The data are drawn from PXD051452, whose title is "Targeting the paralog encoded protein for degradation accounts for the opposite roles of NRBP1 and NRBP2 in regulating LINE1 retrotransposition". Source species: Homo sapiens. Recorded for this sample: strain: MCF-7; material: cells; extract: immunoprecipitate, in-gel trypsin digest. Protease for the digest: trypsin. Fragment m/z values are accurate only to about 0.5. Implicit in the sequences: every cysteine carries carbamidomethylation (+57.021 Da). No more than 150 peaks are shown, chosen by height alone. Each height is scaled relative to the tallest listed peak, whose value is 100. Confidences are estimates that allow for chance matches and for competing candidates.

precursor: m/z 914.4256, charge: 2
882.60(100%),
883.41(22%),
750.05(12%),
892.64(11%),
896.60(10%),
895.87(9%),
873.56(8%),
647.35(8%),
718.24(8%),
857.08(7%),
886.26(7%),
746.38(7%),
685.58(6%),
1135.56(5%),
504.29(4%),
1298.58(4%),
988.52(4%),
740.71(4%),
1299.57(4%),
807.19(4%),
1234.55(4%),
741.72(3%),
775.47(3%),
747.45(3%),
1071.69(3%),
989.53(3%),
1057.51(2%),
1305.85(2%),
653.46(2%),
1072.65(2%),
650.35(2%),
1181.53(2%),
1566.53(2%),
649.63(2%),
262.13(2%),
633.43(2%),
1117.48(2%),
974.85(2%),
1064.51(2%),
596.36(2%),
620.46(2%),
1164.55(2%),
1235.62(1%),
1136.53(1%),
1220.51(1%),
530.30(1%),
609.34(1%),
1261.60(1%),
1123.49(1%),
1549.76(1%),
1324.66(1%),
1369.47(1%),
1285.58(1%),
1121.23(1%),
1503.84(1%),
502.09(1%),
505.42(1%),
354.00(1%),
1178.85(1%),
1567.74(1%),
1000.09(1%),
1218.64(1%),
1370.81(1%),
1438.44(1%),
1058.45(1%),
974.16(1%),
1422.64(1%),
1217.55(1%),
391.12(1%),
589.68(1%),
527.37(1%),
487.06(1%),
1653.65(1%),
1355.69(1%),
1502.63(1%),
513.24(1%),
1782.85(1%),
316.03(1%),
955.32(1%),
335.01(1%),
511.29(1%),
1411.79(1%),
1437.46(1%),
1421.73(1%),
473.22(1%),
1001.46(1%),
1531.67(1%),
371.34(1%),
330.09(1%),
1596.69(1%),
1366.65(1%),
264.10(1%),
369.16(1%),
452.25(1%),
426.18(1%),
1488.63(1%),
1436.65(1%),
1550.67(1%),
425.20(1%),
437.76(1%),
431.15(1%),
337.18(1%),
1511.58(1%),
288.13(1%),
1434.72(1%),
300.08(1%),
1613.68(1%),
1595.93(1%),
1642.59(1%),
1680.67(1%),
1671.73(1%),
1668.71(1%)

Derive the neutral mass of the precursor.
1826.837 Da [(m/z − 1.00728) × 2].

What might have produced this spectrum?
DVDEAYM[Oxidation]NKVE[Methyl]LESR (confidence 90%)

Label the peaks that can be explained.
y4 = 504.29, y4 isotope = 505.42, y5 = 647.35, y11(2+) = 685.58, y6 = 746.38, y6 isotope = 747.45, y12(2+) = 750.05, y14(2+) = 857.08, y8 = 988.52, y8 isotope = 989.53, y9 = 1135.56, y9 isotope = 1136.53, y10 = 1298.58, y10 isotope = 1299.57

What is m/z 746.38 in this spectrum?
The peak at m/z 746.38 is assigned to y6, which represents the last 6 residues (VELESR), charge 1+.